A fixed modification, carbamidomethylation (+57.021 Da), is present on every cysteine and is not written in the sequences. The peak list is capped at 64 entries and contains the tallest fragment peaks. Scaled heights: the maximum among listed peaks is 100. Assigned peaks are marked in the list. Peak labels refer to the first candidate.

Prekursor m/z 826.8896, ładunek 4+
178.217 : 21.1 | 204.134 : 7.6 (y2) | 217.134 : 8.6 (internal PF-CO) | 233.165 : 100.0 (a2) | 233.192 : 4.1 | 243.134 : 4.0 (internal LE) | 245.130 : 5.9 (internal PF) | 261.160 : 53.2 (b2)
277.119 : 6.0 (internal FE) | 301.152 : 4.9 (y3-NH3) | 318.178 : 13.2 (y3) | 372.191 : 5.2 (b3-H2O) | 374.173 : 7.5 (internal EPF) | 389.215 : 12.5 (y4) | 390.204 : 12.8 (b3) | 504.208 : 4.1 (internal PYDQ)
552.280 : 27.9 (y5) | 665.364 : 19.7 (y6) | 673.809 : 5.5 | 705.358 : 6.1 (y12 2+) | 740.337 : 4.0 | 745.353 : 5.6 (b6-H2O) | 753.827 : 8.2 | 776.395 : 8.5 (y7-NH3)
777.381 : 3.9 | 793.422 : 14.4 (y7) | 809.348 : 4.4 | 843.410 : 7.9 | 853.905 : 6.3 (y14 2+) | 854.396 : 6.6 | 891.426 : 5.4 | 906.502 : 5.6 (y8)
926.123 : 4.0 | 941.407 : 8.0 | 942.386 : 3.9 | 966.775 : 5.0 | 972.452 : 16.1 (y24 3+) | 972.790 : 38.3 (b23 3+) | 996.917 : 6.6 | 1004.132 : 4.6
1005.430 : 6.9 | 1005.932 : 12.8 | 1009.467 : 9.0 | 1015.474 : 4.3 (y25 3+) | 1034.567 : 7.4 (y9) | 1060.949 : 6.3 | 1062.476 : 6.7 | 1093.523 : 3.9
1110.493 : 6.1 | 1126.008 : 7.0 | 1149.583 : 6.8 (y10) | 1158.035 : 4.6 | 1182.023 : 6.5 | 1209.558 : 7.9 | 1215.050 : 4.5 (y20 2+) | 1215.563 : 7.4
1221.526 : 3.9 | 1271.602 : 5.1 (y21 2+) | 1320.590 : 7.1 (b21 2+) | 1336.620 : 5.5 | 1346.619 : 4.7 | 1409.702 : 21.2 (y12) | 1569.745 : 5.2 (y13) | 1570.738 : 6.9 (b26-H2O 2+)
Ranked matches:
* FLEPFEIDDHQQVHCPYDQLQIYANGK	99%
Error: -0.1 ppm; Intensity explained: 70%; Residues the ladder does not order: F1-L2, P4-E6, D8-V13, P16-Y17, G26-K27

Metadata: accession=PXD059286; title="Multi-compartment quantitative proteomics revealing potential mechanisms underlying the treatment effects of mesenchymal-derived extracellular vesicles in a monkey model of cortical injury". The sample was sourced from Macaca mulatta. High Select depletion of abundant plasma proteins, detergent-cocktail extraction, precipitation and on-pellet trypsin digestion (SEPOD); nano-LC on 65 cm CSH C18 column, 180 min gradient, Orbitrap Fusion Lumos DDA, 240k MS1, HCD MS2 in Orbitrap. Sample conditions: material: depleted plasma; health: cortical injury of primary motor cortex; time: 14 days after injury (before second infusion). Digestion enzyme: trypsin. MS2 spectra: HCD, acquired on Orbitrap Fusion Lumos.